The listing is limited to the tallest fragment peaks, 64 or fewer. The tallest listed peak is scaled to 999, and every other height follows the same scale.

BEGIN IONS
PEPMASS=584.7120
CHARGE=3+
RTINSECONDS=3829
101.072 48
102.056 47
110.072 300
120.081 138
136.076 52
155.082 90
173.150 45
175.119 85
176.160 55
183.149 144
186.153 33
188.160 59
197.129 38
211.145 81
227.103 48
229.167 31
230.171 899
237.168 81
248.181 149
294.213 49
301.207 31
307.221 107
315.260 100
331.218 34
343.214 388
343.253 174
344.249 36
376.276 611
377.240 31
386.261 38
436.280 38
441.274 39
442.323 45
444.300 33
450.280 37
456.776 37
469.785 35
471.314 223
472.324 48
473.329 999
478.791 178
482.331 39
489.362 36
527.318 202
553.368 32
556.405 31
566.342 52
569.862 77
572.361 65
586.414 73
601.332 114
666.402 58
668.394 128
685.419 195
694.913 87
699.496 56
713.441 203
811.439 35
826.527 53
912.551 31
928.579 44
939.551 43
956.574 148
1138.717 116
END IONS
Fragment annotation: y1 = 376.276; y2 = 473.329; y2++ = 237.168; y3 = 586.414; y4 = 699.496; b4 = 685.419; b4++ = 343.214; b6++ = 450.280; b7 = 956.574; b7++ = 478.791; b8++ = 527.318; b2-NH3 = 482.331; b3-NH3 = 553.368; b4-NH3 = 668.394; b6-H2O++ = 441.274; b7-NH3 = 939.551; b7-H2O++ = 469.785; a7 = 928.579; internal-GP = 155.082; internal-PI-CO = 183.149; internal-PI = 211.145; cleaved tag = 230.171
Possible identities:
  (tmt)-RLADLTGPIIPK(tmt)	high, 99%
PTMs: a TMT 6/10/11-plex tag on the N-terminus and a TMT 6/10/11-plex tag on K12; Formula: C75[13C]8H144N18[15N]2O20; Theoretical neutral mass: 1751.1075 Da; Share of listed intensity explained: 59%; Bonds covered: 7 of 11; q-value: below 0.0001; From protein: Tropomodulin-1 (Tmod1, P49813); Neutral mass: 1751.114 Da

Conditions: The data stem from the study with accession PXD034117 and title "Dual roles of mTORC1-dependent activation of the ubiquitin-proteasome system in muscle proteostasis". Sample species: Mus musculus. Sample details: material: skeletal muscle. The sample was digested using trypsin. Source instrument: Q Exactive HF.